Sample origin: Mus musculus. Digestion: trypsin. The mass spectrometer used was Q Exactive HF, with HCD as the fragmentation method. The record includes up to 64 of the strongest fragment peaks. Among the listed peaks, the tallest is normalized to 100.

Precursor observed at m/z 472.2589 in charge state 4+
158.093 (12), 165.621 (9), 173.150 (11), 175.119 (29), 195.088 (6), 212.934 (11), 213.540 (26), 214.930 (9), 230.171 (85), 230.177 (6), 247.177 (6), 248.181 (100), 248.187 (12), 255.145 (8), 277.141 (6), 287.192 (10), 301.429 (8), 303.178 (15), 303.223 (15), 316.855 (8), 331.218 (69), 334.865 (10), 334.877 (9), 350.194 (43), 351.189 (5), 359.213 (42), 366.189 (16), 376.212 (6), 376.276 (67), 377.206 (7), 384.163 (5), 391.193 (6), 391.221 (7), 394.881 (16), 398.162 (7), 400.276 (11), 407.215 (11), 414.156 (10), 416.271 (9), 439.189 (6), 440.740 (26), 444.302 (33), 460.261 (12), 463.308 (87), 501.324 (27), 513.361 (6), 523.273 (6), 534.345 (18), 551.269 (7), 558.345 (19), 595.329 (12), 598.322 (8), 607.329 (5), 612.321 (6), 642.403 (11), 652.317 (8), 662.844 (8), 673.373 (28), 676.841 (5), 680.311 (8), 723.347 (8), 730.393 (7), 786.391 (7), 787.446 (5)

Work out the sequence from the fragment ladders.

Since the precursor at m/z 472.2589 has charge 4+, its neutral mass is 1885.006 Da.

y series, read from the C-terminus, beginning at water plus a proton (19.018):
y1 376.276: +357.258 = K(+229.16)
y2 463.308: +87.032 = S
y3 534.345: +71.037 = A
From the last y ion to the whole peptide (MH+): 1351.67 = a stretch that the mass alone does not identify

The b series is read from the N-terminus and starts from a proton (1.007):
b1 331.218: +330.211 = T with the terminal +229.16
b2 444.302: +113.084 = L/I
b3 501.324: +57.022 = G
b4 558.345: +57.021 = G
b5 673.373: +115.028 = D
b6 730.393: +57.020 = G

From b 730.393, y 534.345 and the neutral mass: 622.28 = a stretch that the mass alone does not identify

Result: (tmt)-TLGGDG[622.28 Da]ASK(tmt), incomplete where a mass is shown. Each L may be isoleucine.

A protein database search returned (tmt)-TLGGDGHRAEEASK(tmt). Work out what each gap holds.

Gap 622.28 -> HRAEE (622.282)
The peptide's calculated mass is 1885.006 Da.

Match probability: 0.99
Marked peaks:
| m/z | ion |
|---|---|
| 376.28 | y(1)+ |
| 463.31 | y(2)+ |
| 534.35 | y(3)+ |
| 607.33 | y(9)++ |
| 331.22 | b(1)+ |
| 444.30 | b(2)+ |
| 501.32 | b(3)+ |
| 558.35 | b(4)+ |
| 673.37 | b(5)+ |
| 730.39 | b(6)+ |
| 612.32 | b(10)++ |
| 676.84 | b(11)++ |
| 598.32 | y(9)-H2O++ |
| 303.22 | a(1)+ |
| 351.19 | internal GHR |
| 230.17 | intact tag |